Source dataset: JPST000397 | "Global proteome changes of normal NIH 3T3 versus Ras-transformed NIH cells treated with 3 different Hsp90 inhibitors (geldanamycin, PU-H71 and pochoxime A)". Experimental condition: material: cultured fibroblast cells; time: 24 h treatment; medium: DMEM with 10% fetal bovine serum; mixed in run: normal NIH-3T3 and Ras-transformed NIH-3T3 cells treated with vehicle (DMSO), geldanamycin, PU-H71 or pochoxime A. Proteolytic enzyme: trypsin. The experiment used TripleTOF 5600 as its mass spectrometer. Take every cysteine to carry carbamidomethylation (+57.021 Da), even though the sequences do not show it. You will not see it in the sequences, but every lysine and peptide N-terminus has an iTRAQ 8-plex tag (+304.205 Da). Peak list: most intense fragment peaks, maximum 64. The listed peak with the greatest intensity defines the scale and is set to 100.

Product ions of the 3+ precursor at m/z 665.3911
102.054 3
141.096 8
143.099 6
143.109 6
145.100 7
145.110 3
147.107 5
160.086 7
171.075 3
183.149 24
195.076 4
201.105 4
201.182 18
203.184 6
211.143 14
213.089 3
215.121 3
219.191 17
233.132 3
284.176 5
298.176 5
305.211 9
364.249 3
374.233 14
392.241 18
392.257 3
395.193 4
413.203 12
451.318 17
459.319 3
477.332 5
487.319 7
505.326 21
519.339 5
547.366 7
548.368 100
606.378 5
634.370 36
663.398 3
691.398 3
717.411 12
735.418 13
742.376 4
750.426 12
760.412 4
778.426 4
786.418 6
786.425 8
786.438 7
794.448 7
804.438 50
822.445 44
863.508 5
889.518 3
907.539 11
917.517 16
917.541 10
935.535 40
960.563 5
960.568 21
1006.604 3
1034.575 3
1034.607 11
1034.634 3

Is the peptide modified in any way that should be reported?
Nope.

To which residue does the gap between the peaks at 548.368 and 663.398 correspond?
Subtraction gives 115.030, which matches the residue mass of aspartate (D) (115.027).

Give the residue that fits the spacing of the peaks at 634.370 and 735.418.
Subtraction gives 101.048, which matches the residue mass of threonine (T) (101.048).

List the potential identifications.
SLETSLVPLSDPK
Chance of being right: 0.99
Other candidates: n/a

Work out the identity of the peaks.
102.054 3 immonium E
141.096 8 ?
143.099 6 ?
143.109 6 ?
145.100 7 ?
145.110 3 ?
147.107 5 ?
160.086 7 ?
171.075 3 ?
183.149 24 int PL-CO
195.076 4 ?
201.105 4 ?
201.182 18 ?
203.184 6 ?
211.143 14 int PL
213.089 3 int DP
215.121 3 ?
219.191 17 ?
233.132 3 ?
284.176 5 ?
298.176 5 int PLS
305.211 9 whole tag
364.249 3 a1
374.233 14 ?
392.241 18 b1
392.257 3 ?
395.193 4 ?
413.203 12 int PLSD
451.318 17 y1
459.319 3 ?
477.332 5 a2
487.319 7 b2-H2O
505.326 21 b2
519.339 5 ?
547.366 7 ?
548.368 100 y2
606.378 5 a3
634.370 36 b3
663.398 3 y3
691.398 3 ?
717.411 12 b4-H2O
735.418 13 b4
742.376 4 ?
750.426 12 y4
760.412 4 ?
778.426 4 ?
786.418 6 ?
786.425 8 ?
786.438 7 ?
794.448 7 ?
804.438 50 b5-H2O
822.445 44 b5
863.508 5 y5
889.518 3 ?
907.539 11 a6
917.517 16 b6-H2O
917.541 10 ?
935.535 40 b6
960.563 5 ?
960.568 21 y6
1006.604 3 a7
1034.575 3 ?
1034.607 11 b7
1034.634 3 ?

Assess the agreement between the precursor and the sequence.
A theoretical m/z of 665.3925 puts the error at -2.1 ppm.

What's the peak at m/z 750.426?
m/z 750.426 is due to y4, that is, the last 4 residues (SDPK), charge 1+.

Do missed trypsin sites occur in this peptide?
Missed sites: 0.

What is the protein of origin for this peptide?
Galactokinase (Galk1, Q9R0N0), residues 205 to 217.